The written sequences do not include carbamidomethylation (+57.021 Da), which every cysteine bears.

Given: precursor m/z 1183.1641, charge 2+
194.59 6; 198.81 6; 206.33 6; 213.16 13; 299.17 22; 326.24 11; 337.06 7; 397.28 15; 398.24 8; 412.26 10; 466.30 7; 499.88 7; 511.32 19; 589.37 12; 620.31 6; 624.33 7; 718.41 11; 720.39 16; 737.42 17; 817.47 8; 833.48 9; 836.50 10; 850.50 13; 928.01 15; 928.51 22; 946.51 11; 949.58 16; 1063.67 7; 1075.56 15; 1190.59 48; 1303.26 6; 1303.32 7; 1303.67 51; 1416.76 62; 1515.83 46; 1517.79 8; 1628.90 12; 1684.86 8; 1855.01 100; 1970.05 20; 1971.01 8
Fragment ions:
| m/z | ion |
|---|---|
| 589.37 | y5+ |
| 718.41 | y6+ |
| 817.47 | y7+ |
| 946.51 | y8+ |
| 1075.56 | y9+ |
| 1190.59 | y10+ |
| 1303.67 | y11+ |
| 1416.76 | y12+ |
| 1515.83 | y13+ |
| 1628.90 | y14+ |
| 1855.01 | y16+ |
| 928.01 | y16++ |
| 213.16 | b2+ |
| 326.24 | b3+ |
| 397.28 | b4+ |
| 511.32 | b5+ |
| 737.42 | b7+ |
| 850.50 | b8+ |
| 949.58 | b9+ |
| 928.51 | y8-H2O+ |
| 720.39 | b7-NH3+ |
| 833.48 | b8-NH3+ |
| 299.17 | internal IAN |
Proposed sequence: LVIANPELVLLDEEVESLTLR [99%]
Modifications: none; Formula: C106H181N25O35; Calculated monoisotopic mass: 2364.3152 Da; Precursor mass error: -0.7 ppm; Explained intensity: 80%; Bonds covered: 14 of 20; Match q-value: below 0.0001; Protein match: ATP synthase epsilon chain (atpC, A0A0D8FWQ8); Protein's organism: Ferrimicrobium acidiphilum; Order taken from the database: L1-V2, P6-E7, S17-R21

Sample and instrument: Sample from Ferrimicrobium acidiphilum DSM 19497. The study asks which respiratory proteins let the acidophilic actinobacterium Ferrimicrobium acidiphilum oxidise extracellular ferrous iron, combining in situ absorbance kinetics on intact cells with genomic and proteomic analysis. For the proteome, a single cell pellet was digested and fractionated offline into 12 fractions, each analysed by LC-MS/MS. Protein digestion was performed with trypsin. Which instrument and fragmentation? Orbitrap Fusion and HCD.